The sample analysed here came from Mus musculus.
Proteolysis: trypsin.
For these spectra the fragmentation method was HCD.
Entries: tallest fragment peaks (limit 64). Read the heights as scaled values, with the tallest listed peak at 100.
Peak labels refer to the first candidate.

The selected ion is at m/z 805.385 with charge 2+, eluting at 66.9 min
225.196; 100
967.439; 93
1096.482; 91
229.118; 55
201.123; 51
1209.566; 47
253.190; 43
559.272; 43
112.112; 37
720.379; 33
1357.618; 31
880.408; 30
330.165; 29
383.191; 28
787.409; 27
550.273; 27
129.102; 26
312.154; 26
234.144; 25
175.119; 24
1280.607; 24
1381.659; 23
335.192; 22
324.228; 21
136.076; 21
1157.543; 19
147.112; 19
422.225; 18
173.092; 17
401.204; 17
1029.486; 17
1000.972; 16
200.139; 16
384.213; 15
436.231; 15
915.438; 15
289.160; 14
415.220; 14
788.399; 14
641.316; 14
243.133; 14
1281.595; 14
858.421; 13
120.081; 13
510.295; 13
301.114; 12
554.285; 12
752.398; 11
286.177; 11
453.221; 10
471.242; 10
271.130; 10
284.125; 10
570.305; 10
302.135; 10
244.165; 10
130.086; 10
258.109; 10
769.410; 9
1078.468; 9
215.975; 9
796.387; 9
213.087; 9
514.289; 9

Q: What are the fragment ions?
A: {"imm. F": 120.081, "TA internal": 173.092, "y_1": 175.119, "a_2": 201.123, "b_2": 229.118, "LE internal": 243.133, "ETA-H2O internal": 284.125, "TAL internal": 286.177, "y_2": 289.160, "ETA internal": 302.135, "b_3-H2O": 312.154, "b_3": 330.165, "b_4-H2O": 383.191, "b_4": 401.204, "ETAL internal": 415.220, "y_3": 436.231, "b_5": 514.289, "y_4": 550.273, "y_6": 720.379, "prec-H2O²⁺": 796.387, "y_7": 880.408, "y_8": 967.439, "y_9-H2O": 1078.468, "y_9": 1096.482, "y_10": 1209.566, "y_11": 1280.607, "y_12": 1381.659}

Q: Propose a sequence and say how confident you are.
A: VETALESC[Carbamidomethyl]GLNFNR (confident)

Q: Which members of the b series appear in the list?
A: b2, b3, b4 and b5.

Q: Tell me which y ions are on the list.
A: y1, y2, y3, y4, y6, y7, y8, y9, y10, y11 and y12.

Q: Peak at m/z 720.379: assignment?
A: Assignment for m/z 720.379: y_6, i.e. the last 6 residues (GLNFNR), charge 1+.